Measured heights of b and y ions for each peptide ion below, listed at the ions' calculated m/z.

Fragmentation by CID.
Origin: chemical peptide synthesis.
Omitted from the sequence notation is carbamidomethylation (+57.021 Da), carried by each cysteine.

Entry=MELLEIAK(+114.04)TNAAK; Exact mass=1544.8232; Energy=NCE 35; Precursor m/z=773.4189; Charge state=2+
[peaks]
261.090 170 (b2)
289.187 40 (y3)
373.711 10 (y6(2+))
374.174 340 (b3)
403.230 150 (y4)
409.230 10 (y7(2+))
465.772 20 (y8(2+))
487.258 140 (b4)
504.278 440 (y5)
521.784 40 (b8(2+))
530.293 30 (y9(2+))
572.308 20 (b9(2+))
586.835 70 (y10(2+))
616.301 250 (b5)
643.377 280 (y11(2+))
664.848 20 (b11(2+))
700.366 20 (b12(2+))
707.899 70 (y12(2+))
729.385 320 (b6)
746.416 689 (y6)
800.422 230 (b7)
817.453 999 (y7)
930.537 679 (y8)
1042.560 270 (b8)
1059.579 629 (y9)
1143.608 100 (b9)
1172.663 200 (y10)
1257.651 40 (b10)
1285.747 60 (y11)
1328.688 70 (b11)
1399.725 90 (b12)
//

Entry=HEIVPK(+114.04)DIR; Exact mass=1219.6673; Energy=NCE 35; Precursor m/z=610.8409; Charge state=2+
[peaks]
175.119 30 (y1)
267.109 440 (b2)
288.203 789 (y2)
288.661 80 (b5(2+))
371.714 70 (y5(2+))
380.193 240 (b3)
403.230 30 (y3)
421.248 40 (y6(2+))
467.243 10 (b7(2+))
477.790 20 (y7(2+))
479.261 559 (b4)
542.311 40 (y8(2+))
576.314 40 (b5)
645.368 20 (y4)
742.421 999 (y5)
818.452 10 (b6)
841.489 609 (y6)
933.479 789 (b7)
954.573 949 (y7)
1046.563 30 (b8)
1083.616 210 (y8)
//

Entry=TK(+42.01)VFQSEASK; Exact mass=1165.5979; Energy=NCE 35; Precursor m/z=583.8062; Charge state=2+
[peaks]
234.145 30 (y2)
272.160 400 (b2)
305.182 40 (y3)
371.229 390 (b3)
434.225 40 (y4)
518.297 60 (b4)
521.257 150 (y5)
533.282 60 (y9(2+))
646.356 40 (b5)
649.315 110 (y6)
733.388 40 (b6)
796.384 769 (y7)
862.430 20 (b7)
895.452 999 (y8)
933.468 30 (b8)
1020.500 40 (b9)
//

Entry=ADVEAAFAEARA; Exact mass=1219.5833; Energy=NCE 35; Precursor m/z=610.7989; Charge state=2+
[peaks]
246.156 20 (y2)
286.140 10 (b3)
317.193 40 (y3)
415.182 30 (b4)
446.236 80 (y4)
468.233 20 (y9(2+))
486.219 50 (b5)
517.273 150 (y5)
557.257 170 (b6)
566.275 999 (b11(2+))
575.280 60 (y11(2+))
664.341 130 (y6)
704.325 100 (b7)
735.378 90 (y7)
775.362 70 (b8)
806.416 70 (y8)
904.405 40 (b9)
935.458 40 (y9)
975.442 40 (b10)
//

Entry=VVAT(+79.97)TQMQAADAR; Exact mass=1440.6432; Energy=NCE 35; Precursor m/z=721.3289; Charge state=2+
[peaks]
246.156 90 (y2)
270.181 20 (b3)
361.183 80 (y3)
432.220 90 (y4)
451.195 10 (b4)
503.257 140 (y5)
552.243 30 (b5)
586.742 20 (y10(2+))
622.260 70 (y11(2+))
631.316 140 (y6)
671.795 999 (y12(2+))
680.302 70 (b6)
762.356 140 (y7)
811.342 20 (b7)
890.415 170 (y8)
939.401 30 (b8)
991.463 70 (y9)
1010.438 40 (b9)
1081.475 30 (b10)
1172.477 30 (y10)
1196.502 50 (b11)
1243.514 40 (y11)
1267.539 10 (b12)
//

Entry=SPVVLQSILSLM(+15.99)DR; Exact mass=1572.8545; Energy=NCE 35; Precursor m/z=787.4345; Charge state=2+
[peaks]
284.160 80 (b3)
290.146 30 (y2)
383.229 150 (b4)
437.181 180 (y3)
496.313 190 (b5)
550.265 220 (y4)
596.324 20 (y10(2+))
624.372 170 (b6)
637.297 999 (y5)
695.392 20 (y12(2+))
711.404 100 (b7)
743.919 10 (y13(2+))
750.381 629 (y6)
824.488 130 (b8)
863.466 220 (y7)
937.572 360 (b9)
950.498 500 (y8)
1024.604 70 (b10)
1078.556 390 (y9)
1137.688 30 (b11)
1191.640 310 (y10)
1284.723 40 (b12)
1290.709 110 (y11)
1389.777 10 (y12)
1399.750 20 (b13)
//

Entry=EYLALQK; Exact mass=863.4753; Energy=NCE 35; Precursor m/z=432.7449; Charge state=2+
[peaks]
147.113 30 (y1)
275.171 290 (y2)
286.692 40 (y5(2+))
293.113 20 (b2)
388.255 919 (y3)
459.293 999 (y4)
572.377 390 (y5)
//

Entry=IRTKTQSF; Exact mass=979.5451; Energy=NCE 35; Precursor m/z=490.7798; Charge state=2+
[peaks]
166.086 40 (y1)
253.118 170 (y2)
270.192 50 (b2)
300.695 10 (b5(2+))
356.187 80 (y6(2+))
364.724 40 (b6(2+))
371.240 20 (b3)
381.177 50 (y3)
408.240 160 (b7(2+))
434.238 30 (y7(2+))
482.225 999 (y4)
499.335 110 (b4)
600.383 30 (b5)
610.320 20 (y5)
711.367 80 (y6)
728.441 140 (b6)
815.473 10 (b7)
//

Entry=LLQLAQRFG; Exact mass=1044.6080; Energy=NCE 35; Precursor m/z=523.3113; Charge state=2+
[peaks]
223.108 150 (y2)
227.175 230 (b2)
254.137 30 (y4(2+))
289.656 20 (y5(2+))
346.198 10 (y6(2+))
355.234 390 (b3)
379.209 360 (y3)
410.227 619 (y7(2+))
412.261 390 (b7(2+))
466.769 190 (y8(2+))
468.318 310 (b4)
485.795 999 (b8(2+))
507.267 480 (y4)
539.355 210 (b5)
578.305 789 (y5)
667.414 160 (b6)
691.389 659 (y6)
819.447 519 (y7)
823.515 350 (b7)
932.531 20 (y8)
//

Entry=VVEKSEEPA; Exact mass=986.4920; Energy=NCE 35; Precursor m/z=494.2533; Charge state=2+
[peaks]
187.108 380 (y2)
199.144 260 (b2)
316.150 50 (y3)
328.187 50 (b3)
395.185 10 (y7(2+))
401.203 20 (b7(2+))
445.193 100 (y4)
449.729 220 (b8(2+))
456.282 30 (b4)
532.225 20 (y5)
660.320 80 (y6)
672.356 110 (b6)
789.362 999 (y7)
801.399 859 (b7)
888.431 30 (y8)
//